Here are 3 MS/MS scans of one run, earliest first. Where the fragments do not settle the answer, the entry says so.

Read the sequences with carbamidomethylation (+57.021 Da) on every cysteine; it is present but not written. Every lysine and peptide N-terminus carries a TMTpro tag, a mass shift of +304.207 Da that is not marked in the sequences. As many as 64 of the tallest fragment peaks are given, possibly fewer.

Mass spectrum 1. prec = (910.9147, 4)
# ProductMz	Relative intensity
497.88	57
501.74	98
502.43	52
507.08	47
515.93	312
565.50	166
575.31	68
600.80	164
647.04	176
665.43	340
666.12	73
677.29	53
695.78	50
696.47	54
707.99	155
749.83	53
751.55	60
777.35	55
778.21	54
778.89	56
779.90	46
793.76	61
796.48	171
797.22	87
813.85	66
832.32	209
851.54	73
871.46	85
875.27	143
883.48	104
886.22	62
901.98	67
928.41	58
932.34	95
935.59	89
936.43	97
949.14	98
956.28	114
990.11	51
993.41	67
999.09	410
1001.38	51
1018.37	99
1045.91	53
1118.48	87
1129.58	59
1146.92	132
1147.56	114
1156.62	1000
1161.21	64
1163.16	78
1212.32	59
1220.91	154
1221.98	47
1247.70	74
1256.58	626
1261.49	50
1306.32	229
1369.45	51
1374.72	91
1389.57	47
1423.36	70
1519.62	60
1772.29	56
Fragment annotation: y5 = 575.31, y10 = 1018.37, y11 = 1147.56, y14 = 1519.62, y21^2 = 1156.62, y22^2 = 1220.91, y23^2 = 1256.58, y24^2 = 1306.32, y25^2 = 1374.72, y26^2 = 1423.36, y26^3 = 949.14, b5 = 796.48, b7^2 = 515.93, b8^2 = 565.50, b9^2 = 600.80, b10^2 = 665.43, b13^2 = 813.85, b15^2 = 935.59, b17^3 = 707.99, b21^3 = 875.27, b24^3 = 956.28, b29^3 = 1118.48, y10-NH3 = 1001.38, b4-H2O = 677.29, b20^3 or y23-H2O^3 = 832.32, b25^3 or y18-H2O^2 = 999.09
ID: TAMSTPHVAEPAENEHDEQDEN[Deamidated]GAEASAELR (prob. 85%)
Mods: deamidation on N22 | Bond coverage: 14 of 30 | Source protein: Moesin (Msn, P26041)

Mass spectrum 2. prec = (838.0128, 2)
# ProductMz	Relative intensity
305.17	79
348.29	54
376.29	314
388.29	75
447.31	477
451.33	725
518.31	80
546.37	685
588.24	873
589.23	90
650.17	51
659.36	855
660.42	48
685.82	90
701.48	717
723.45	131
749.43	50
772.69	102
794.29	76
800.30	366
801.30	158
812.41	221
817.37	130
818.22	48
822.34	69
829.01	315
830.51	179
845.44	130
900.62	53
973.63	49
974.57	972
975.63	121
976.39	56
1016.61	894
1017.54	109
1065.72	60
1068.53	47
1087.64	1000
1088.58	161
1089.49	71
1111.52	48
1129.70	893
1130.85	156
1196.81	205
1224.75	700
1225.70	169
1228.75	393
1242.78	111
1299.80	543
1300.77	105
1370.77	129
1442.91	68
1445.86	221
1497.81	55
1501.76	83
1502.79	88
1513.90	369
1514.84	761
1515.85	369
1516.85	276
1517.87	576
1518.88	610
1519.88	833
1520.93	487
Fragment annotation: y1 = 451.33, y2 = 588.24, y3 = 701.48, y4 = 830.51, y5 = 1016.61, y6 = 1129.70, y7 = 1228.75, y8 = 1299.80, b1 = 376.29, b2 = 447.31, b3 = 546.37, b4 = 659.36, b5 = 845.44, b6 = 974.57, b7 = 1087.64, b8 = 1224.75, a1 = 348.29, a3 = 518.31, a8 = 1196.81, precursor-H2O^2 = 829.01, y2+i = 589.23, b4+i = 660.42, b6+i = 975.63, y5+i = 1017.54, b7+i = 1088.58, y6+i = 1130.85, b8+i = 1225.70, y8+i = 1300.77
ID: AAVLWELHK (prob. 99%)
Mods: only the fixed ones | Bond coverage: 8 of 8 | Source protein: Alcohol dehydrogenase 1 (Adh1, P00329)

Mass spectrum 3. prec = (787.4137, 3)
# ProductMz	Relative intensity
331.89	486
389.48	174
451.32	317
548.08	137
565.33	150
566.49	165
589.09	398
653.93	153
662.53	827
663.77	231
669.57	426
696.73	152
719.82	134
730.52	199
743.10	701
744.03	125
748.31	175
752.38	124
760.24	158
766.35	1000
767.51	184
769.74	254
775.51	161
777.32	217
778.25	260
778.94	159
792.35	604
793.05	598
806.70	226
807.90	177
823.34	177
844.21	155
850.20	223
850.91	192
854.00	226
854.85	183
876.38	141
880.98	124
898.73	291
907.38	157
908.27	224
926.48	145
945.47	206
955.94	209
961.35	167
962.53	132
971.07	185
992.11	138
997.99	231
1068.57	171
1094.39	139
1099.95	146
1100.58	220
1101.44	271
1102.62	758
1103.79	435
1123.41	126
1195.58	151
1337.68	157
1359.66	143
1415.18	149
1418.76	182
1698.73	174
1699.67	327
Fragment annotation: y1 = 451.32, y2 = 565.33, y3 = 662.53, y3^2 = 331.89, y4 = 777.32, y4^2 = 389.48, y5 = 876.38, y11^2 = 769.74, y13^2 = 907.38, b4 = 823.34, b7 = 1123.41, b9 = 1337.68, b9^2 = 669.57, b10^2 = 743.10, b11^2 = 792.35, b12 = 1698.73, b12^2 = 850.20, b14^2 = 955.94, b13^2 or y13-H2O^2 = 898.73
ID: IEFEGQS[Formyl]VDFVDPNK (prob. 80%)

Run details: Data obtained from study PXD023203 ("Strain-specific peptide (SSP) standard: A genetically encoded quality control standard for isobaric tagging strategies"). This sample is of Mus musculus origin. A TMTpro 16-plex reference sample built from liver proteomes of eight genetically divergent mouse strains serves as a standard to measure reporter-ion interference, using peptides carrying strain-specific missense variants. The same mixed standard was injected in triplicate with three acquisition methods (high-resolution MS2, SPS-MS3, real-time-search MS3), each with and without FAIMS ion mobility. Conditions of this sample: material: liver; mixed channels: liver from 8 mouse strains (129S1/SvImJ, A/J, C57BL/6J, CAST/EiJ, NOD/ShiLtJ, NZO/HlLtJ, PWK/PhJ, WSB/EiJ). Enzyme: trypsin. These are CID spectra acquired on Orbitrap Eclipse. Low-resolution MS/MS; allow 0.5 m/z on fragment masses.